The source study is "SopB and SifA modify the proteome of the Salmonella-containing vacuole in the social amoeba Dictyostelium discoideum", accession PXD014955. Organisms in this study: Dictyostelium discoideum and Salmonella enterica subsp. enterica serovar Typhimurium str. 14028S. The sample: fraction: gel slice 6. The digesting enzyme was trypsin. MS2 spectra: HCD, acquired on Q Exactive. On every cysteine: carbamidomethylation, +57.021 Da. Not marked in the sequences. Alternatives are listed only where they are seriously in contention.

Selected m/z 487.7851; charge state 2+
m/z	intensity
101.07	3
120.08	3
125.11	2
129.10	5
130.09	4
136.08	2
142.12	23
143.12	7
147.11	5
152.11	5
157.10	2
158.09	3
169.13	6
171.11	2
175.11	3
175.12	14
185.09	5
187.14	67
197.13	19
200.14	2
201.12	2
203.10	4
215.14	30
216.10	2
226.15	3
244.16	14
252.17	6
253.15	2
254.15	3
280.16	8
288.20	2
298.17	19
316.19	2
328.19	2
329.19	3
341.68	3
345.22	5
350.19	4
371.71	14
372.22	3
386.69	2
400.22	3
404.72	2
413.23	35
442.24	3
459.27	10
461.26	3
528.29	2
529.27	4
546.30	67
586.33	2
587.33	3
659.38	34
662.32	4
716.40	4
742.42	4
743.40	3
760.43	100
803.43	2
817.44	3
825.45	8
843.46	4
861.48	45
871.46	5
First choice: ITTLSNGIR
How sure: almost certain
Theoretical neutral mass: 973.5556 Da
Mass error: +0.0 ppm
Cleavages seen: 8 of 8
Protein: Mitochondrial-processing peptidase subunit beta (mppB, Q4W6B5)
Location: 37-45
Neutral mass: 973.556 Da
Identified fragments:
101.07	3	n/a
120.08	3	n/a
125.11	2	n/a
129.10	5	n/a
130.09	4	n/a
136.08	2	n/a
142.12	23	n/a
143.12	7	int GI-28
147.11	5	n/a
152.11	5	n/a
157.10	2	n/a
158.09	3	y1-17
169.13	6	n/a
171.11	2	int GI
175.11	3	int TT-28
175.12	14	y1
185.09	5	int TT-18
187.14	67	a2
197.13	19	b2-18
200.14	2	n/a
201.12	2	int LS
203.10	4	int TT
215.14	30	b2
216.10	2	n/a
226.15	3	n/a
244.16	14	n/a
252.17	6	n/a
253.15	2	n/a
254.15	3	n/a
280.16	8	n/a
288.20	2	y2
298.17	19	b3-18
316.19	2	b3
328.19	2	y3-17
329.19	3	n/a
341.68	3	n/a
345.22	5	y3
350.19	4	n/a
371.71	14	y7-18^2
372.22	3	n/a
386.69	2	n/a
400.22	3	n/a
404.72	2	n/a
413.23	35	n/a
442.24	3	y4-17
459.27	10	y4
461.26	3	n/a
528.29	2	y5-18
529.27	4	y5-17
546.30	67	y5
586.33	2	n/a
587.33	3	n/a
659.38	34	y6
662.32	4	n/a
716.40	4	n/a
742.42	4	y7-18
743.40	3	y7-17
760.43	100	y7
803.43	2	n/a
817.44	3	n/a
825.45	8	n/a
843.46	4	y8-18
861.48	45	y8
871.46	5	n/a